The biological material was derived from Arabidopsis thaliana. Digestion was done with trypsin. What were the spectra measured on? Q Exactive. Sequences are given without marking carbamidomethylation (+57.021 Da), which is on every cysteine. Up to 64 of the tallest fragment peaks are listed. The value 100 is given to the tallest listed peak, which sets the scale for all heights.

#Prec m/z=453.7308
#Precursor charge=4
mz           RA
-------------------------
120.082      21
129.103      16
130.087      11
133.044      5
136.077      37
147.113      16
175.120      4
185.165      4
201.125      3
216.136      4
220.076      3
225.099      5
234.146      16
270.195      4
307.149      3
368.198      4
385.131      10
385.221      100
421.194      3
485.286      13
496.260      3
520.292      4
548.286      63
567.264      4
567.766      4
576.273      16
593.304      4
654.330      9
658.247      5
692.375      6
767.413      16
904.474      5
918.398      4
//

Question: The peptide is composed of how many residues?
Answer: It contains 14 residues.

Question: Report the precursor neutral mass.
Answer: Using (m/z − 1.00728) × 4, the mass is 1810.894 Da.

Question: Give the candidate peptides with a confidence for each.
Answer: RIDYLCSHLCFLSK
Probability correct: 99%

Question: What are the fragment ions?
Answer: b3 at 385.22, b4 at 548.29, imm. Y at 136.08, imm. F at 120.08, y9 2+ at 576.27, y1-H2O at 129.10, y6 at 767.41, y2 at 234.15, y1 at 147.11, y1-NH3 at 130.09, internal CSH at 385.13, y5 at 654.33, internal SH at 225.10, imm. C(cam) at 133.04, y7 at 904.47, y2-H2O at 216.14, b2 at 270.20, y9-H2O 2+ iso1 at 567.77, a4 at 520.29, y9-H2O 2+ at 567.26, b3-NH3 at 368.20, internal LS at 201.13, internal LCF at 421.19, y8 2+ at 496.26

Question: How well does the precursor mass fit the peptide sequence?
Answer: The theoretical m/z is 453.7287, which gives an error of +4.5 ppm.

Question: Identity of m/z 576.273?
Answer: m/z 576.273 is labelled y9 2+, which refers to the last 9 residues (CSHLCFLSK), charge 2+.

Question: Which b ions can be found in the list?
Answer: b2, b3 and b4.